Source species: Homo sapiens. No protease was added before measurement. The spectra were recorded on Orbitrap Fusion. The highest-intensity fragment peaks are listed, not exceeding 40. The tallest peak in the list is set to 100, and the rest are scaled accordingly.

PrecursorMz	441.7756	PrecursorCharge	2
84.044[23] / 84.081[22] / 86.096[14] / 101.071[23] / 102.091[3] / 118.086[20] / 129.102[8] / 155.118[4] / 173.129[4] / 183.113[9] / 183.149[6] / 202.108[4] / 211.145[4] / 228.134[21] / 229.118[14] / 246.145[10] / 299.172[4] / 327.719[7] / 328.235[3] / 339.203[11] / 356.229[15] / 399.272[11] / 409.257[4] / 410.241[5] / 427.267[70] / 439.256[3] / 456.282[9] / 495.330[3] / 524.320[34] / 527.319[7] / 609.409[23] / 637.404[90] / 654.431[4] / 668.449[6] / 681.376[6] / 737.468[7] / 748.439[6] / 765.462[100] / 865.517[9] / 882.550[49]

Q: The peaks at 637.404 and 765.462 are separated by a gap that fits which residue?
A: Gap of 128.058 observed, consistent with residue mass 128.059 for glutamine (Q).

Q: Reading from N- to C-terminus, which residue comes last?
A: V (valine).

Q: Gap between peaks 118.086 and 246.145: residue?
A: Difference 128.059, in line with glutamine (Q) (residue mass 128.059).

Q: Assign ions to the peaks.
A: 84.04 [imm Q-NH3] | 84.08 [imm K-NH3] | 86.10 [imm L/I] | 101.07 [imm Q] | 118.09 [y1] | 183.11 [b2-NH3] | 183.15 [internal-PL-CO] | 211.15 [internal-PL] | 228.13 [y2-H2O] | 229.12 [y2-NH3] | 246.15 [y2] | 299.17 [internal-AGVA] | 328.24 [a4] | 339.20 [b4-NH3] | 356.23 [b4] | 399.27 [a5] | 409.26 [b5-H2O] | 410.24 [b5-NH3] | 427.27 [b5] | 439.26 [y4-NH3] | 456.28 [y4] | 524.32 [b6] | 527.32 [y5] | 609.41 [a7] | 637.40 [b7] | 737.47 [a8] | 748.44 [b8-NH3] | 765.46 [b8]

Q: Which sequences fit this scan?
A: KAGVAPLQV (near certain)

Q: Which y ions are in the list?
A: y1, y2, y4 and y5.

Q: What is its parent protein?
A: Filamin-A (FLNA, P21333), residues 1477 to 1485.

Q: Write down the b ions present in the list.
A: b4, b5, b6, b7 and b8.